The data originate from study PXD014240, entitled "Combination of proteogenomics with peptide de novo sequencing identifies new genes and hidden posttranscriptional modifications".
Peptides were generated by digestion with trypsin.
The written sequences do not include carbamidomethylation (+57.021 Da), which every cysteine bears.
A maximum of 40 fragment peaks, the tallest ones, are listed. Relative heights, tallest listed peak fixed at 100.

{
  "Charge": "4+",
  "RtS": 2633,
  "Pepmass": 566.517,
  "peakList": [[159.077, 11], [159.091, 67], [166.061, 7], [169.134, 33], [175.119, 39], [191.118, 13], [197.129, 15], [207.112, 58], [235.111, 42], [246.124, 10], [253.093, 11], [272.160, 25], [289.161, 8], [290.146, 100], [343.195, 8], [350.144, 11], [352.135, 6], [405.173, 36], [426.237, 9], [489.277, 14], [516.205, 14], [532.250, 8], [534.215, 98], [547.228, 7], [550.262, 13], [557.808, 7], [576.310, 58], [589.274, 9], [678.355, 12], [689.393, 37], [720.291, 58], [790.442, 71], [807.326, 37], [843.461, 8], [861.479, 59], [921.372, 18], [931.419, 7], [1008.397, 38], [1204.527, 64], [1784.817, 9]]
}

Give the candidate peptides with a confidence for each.
YAFPHDSLKPVSNSWEDDR
Probability correct: 99%

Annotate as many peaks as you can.
| m/z | ion |
|---|---|
| 159.091 | W immonium |
| 169.134 | int(PV-CO) |
| 175.119 | y1 |
| 197.129 | int(PV) |
| 207.112 | a2 |
| 235.111 | b2 |
| 253.093 | int(HD) |
| 290.146 | y2 |
| 350.144 | int(PHD) |
| 352.135 | y5-NH3²⁺ |
| 405.173 | y3 |
| 516.205 | y4-H2O |
| 534.215 | y4 |
| 550.262 | int(PHDSL) |
| 678.355 | int(PHDSLK) |
| 720.291 | y5 |
| 807.326 | y6 |
| 921.372 | y7 |
| 931.419 | b8 |
| 1008.397 | y8 |
| 1204.527 | y10 |
| 1784.817 | y15 |
Another precursor seems to contribute: TGLATLSSIGGR [z=2] - b2 159.077, b3 272.160, y3 289.161, b4 343.195, y5 489.277, y6 576.310, y7 689.393, y8 790.442, y9 861.479